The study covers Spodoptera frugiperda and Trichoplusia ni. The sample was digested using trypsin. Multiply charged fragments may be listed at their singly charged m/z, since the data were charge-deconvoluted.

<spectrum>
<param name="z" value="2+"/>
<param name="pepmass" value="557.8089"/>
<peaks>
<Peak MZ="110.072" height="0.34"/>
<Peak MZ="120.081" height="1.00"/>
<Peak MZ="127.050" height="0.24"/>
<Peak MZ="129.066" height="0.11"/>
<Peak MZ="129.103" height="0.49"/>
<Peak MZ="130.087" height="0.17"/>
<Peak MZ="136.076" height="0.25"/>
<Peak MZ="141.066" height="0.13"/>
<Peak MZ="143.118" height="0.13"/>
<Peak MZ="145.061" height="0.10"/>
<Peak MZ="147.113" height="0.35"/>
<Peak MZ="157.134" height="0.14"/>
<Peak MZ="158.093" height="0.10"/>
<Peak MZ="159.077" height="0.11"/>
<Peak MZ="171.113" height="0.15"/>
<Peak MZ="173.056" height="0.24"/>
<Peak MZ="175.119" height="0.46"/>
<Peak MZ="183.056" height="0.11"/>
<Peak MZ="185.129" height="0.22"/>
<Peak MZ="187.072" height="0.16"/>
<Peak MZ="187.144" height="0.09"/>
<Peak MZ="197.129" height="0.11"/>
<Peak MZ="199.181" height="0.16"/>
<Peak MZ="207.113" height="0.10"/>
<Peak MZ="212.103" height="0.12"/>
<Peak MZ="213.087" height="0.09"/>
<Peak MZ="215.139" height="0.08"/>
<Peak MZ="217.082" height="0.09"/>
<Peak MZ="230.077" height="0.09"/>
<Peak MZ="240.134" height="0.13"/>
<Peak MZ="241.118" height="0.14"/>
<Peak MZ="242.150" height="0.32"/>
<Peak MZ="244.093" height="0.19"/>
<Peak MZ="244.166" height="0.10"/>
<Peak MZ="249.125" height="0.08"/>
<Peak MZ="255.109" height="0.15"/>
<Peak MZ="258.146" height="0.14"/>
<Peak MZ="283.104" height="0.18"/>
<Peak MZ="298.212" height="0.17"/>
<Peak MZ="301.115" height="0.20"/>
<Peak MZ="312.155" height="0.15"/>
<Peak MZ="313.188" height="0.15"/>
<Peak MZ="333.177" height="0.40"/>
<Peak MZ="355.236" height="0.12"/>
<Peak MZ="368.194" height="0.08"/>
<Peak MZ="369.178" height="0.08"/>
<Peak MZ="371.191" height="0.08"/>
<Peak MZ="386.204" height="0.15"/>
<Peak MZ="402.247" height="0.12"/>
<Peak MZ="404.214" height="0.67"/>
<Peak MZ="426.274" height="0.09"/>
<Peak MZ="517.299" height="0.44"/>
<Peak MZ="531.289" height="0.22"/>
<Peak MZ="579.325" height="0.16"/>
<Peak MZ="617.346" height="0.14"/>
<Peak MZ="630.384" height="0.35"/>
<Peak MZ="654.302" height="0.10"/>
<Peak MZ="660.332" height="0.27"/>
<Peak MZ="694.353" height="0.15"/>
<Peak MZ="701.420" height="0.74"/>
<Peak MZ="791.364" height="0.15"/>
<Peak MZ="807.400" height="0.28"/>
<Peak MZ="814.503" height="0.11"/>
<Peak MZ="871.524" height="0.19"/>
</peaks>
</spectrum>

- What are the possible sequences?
    GDAGLAIIAGEK (99%)

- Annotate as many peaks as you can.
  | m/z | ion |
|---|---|
| 701.420 | y7 |
| 404.214 | y4 |
| 129.103 | y1-H2O |
| 517.299 | y5 |
| 333.177 | y3 |
| 630.384 | y6 |
| 147.113 | y1 |
| 242.150 | int(AGL) |
| 173.056 | b2 |
| 301.115 | b4 |
| 244.093 | b3 |
| 871.524 | y9 |
| 283.104 | b4-H2O |
| 298.212 | int(LAI) |
| 130.087 | y1-NH3 |
| 313.188 | int(AGLA) |
| 386.204 | y4-H2O |
| 258.146 | y2-H2O |
| 355.236 | int(GLAI) |
| 814.503 | y8 |
| 145.061 | a2 |
| 371.191 | int(IAGE) |

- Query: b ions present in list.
  b2, b3 and b4.